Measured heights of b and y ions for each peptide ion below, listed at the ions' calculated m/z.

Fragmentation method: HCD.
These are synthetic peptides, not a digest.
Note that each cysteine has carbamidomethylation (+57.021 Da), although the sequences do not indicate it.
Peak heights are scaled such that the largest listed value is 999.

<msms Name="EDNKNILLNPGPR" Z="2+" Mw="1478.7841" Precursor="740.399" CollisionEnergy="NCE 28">
<Mz>359.120 426.246 487.215 540.289 561.343 601.258 618.365 653.373 675.878 714.342 766.457 827.426 879.541 940.510 993.584 1054.553</Mz>
<abundance>50 699 100 599 150 150 450 500 100 250 999 100 549 100 849 100</abundance>
<annotation>"b_3" "y_4" "b_4" "y_5" "y_10++" "b_5" "y_11++" "y_6" "y_12++" "b_6" "y_7" "b_7" "y_8" "b_8" "y_9" "b_9"</annotation>
</msms>

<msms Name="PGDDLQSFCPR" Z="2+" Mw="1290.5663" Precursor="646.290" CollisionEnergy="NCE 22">
<Mz>155.081 175.119 270.108 272.172 385.135 432.202 498.219 569.253 579.271 626.278 666.303 713.310 794.361 907.445 1020.409 1022.472 1137.499 1194.521</Mz>
<abundance>100 20 240 390 639 400 430 20 290 460 999 120 769 480 170 150 150 220</abundance>
<annotation>"b_2" "y_1" "b_3" "y_2" "b_4" "y_3" "b_5" "y_9++" "y_4" "b_6" "y_5" "b_7" "y_6" "y_7" "b_9" "y_8" "y_9" "y_10"</annotation>
</msms>

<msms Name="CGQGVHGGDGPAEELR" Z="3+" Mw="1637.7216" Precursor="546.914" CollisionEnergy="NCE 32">
<Mz>175.119 218.059 288.203 320.137 346.118 357.693 386.203 417.246 434.672 463.183 502.208 546.288 569.268 617.325 618.802 639.267 647.313 711.342 714.378 739.853 771.400 886.427 925.358 943.448 1000.469 1137.528</Mz>
<abundance>512 448 704 166 269 538 141 461 90 115 154 833 897 909 90 102 730 179 500 999 884 166 230 282 845 141</abundance>
<annotation>"y_1" "b_2" "y_2" "b_6++" "b_3" "y_6++" "y_7++" "y_3" "b_9++" "b_10++" "b_5" "y_4" "y_11++" "y_5" "y_12++" "b_6" "y_13++" "y_14++" "y_6" "y_15++" "y_7" "y_8" "b_10" "y_9" "y_10" "y_11"</annotation>
</msms>

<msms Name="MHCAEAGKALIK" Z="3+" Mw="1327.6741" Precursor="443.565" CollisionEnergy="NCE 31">
<Mz>147.113 260.197 269.107 315.112 315.221 350.739 373.281 415.261 429.137 444.318 450.779 478.707 500.174 530.795 535.250 572.413 599.324 629.217 629.434 700.254 700.472 757.276 829.514 885.371 900.551 1060.582 1069.492</Mz>
<abundance>619 260 999 90 130 300 70 40 270 330 110 330 230 569 220 90 609 310 340 130 280 150 210 70 140 80 50</abundance>
<annotation>"y_1" "y_2" "b_2" "b_5++" "y_6++" "y_7++" "y_3" "y_8++" "b_3" "y_4" "y_9++" "b_9++" "b_4" "y_10++" "b_10++" "y_5" "y_11++" "b_5" "y_6" "b_6" "y_7" "b_7" "y_8" "b_8" "y_9" "y_10" "b_10"</annotation>
</msms>

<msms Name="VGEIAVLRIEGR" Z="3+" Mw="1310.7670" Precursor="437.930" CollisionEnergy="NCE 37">
<Mz>157.097 175.119 232.140 286.140 315.688 361.183 372.230 421.764 457.283 470.261 474.267 513.825 569.329 578.346 606.857 682.413 743.452 913.558</Mz>
<abundance>180 140 450 80 20 50 70 100 360 30 140 440 60 210 999 40 10 20</abundance>
<annotation>"b_2" "y_1" "y_2" "b_3" "y_5++" "y_3" "y_6++" "y_7++" "y_8++" "b_5" "y_4" "y_9++" "b_6" "y_10++" "y_11++" "b_7" "y_6" "y_8"</annotation>
</msms>

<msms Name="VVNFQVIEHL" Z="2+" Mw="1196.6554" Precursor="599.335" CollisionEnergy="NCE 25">
<Mz>132.102 199.144 269.161 313.187 398.203 443.245 460.255 500.267 511.287 549.801 588.314 610.356 738.414 885.483 999.526 1098.594</Mz>
<abundance>340 809 130 370 160 50 60 250 320 110 120 300 290 330 999 60</abundance>
<annotation>"y_1" "b_2" "y_2" "b_3" "y_3" "y_7++" "b_4" "y_8++" "y_4" "y_9++" "b_5" "y_5" "y_6" "y_7" "y_8" "y_9"</annotation>
</msms>